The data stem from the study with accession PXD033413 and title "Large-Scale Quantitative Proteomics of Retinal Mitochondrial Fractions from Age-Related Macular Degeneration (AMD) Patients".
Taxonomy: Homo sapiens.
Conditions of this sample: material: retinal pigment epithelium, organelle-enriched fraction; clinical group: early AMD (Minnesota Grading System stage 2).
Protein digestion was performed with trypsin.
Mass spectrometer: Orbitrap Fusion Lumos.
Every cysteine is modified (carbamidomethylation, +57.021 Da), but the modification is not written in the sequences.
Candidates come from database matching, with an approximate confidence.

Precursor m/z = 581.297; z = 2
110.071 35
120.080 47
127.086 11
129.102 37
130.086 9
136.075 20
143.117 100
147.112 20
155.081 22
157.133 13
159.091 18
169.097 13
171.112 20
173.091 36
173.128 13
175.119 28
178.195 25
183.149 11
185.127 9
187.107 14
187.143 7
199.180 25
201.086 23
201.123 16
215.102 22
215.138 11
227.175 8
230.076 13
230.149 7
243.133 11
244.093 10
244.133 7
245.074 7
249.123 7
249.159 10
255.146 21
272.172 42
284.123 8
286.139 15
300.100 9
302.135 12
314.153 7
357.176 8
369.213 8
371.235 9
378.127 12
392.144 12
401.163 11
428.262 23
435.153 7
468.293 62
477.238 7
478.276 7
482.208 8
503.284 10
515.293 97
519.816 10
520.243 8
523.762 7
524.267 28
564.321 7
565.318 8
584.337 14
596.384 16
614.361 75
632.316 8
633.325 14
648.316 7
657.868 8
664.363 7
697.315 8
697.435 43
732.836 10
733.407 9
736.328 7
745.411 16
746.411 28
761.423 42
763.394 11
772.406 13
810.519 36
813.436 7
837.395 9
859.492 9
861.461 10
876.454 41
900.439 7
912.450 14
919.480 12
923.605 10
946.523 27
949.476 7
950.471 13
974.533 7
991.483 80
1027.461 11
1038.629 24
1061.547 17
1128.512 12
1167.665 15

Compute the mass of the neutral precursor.
From (m/z − 1.00728) × 2 we get 1160.579 Da.

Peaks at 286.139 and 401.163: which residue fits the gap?
They sit 115.024 apart, and that matches aspartate (D) (residue mass 115.027).

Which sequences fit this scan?
GIDDFVSGVPR, probability 99%

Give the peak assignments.
120.080 [imm F], 143.117 [a2], 171.112 [b2], 175.119 [y1], 255.146 [y2-NH3], 272.172 [y2], 286.139 [b3], 371.235 [y3], 378.127 [internal-DDF], 401.163 [b4], 428.262 [y4], 515.293 [y5], 614.361 [y6], 761.423 [y7], 876.454 [y8], 991.483 [y9]

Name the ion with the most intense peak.
m/z: 143.117 | Ion: a2 | Description: the first 2 residues (GI), charge 1+, minus CO